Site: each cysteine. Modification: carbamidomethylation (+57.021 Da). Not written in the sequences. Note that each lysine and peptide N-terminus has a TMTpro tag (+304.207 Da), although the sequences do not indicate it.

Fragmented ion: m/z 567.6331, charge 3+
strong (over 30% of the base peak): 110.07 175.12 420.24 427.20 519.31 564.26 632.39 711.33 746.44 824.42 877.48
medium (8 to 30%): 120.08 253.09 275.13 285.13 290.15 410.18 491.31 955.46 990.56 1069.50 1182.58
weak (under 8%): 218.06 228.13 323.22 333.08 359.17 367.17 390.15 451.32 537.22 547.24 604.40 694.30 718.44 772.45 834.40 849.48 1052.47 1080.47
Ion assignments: 175.12 = y_1, 290.15 = y_2, 427.20 = y_3, 564.26 = y_4, 711.33 = y_5, 824.42 = y_6, 955.46 = y_7, 1069.50 = y_8, 1182.58 = y_9, 420.24 = b_1, 519.31 = b_2, 632.39 = b_3, 746.44 = b_4, 877.48 = b_5, 990.56 = b_6, 410.18 = y_3-NH3, 547.24 = y_4-NH3, 694.30 = y_5-NH3, 1052.47 = y_8-NH3, 491.31 = a_2, 604.40 = a_3, 718.44 = a_4, 849.48 = a_5, 228.13 = int IN, 253.09 = int HD, 275.13 = int HH, 285.13 = int FH, 359.17 = int INM, 390.15 = int HHD, 537.22 = int FHHD, 110.07 = H immonium, 120.08 = F immonium
Best match: DVINMLFHHDR, 0.99
PTMs: only the fixed ones
Elemental formula: C69[13C]7H118N20[15N]2O20S
Error: -0.8 ppm
Bonds covered: 10 of 10
Source protein: Alpha-1,4 glucan phosphorylase (PYGL, A0A9F2R5Y2)
Organism: Python bivittatus

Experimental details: Taxon: Python bivittatus. Sample conditions: material: heart ventricle tissue; mixed: pooled feeding timepoints (TMT multiplex). Digestion of the proteins employed trypsin. Spectra were acquired on Q Exactive HF-X. These are deconvoluted peaks, so an ion of higher charge, the precursor included, can appear at its 1+ m/z.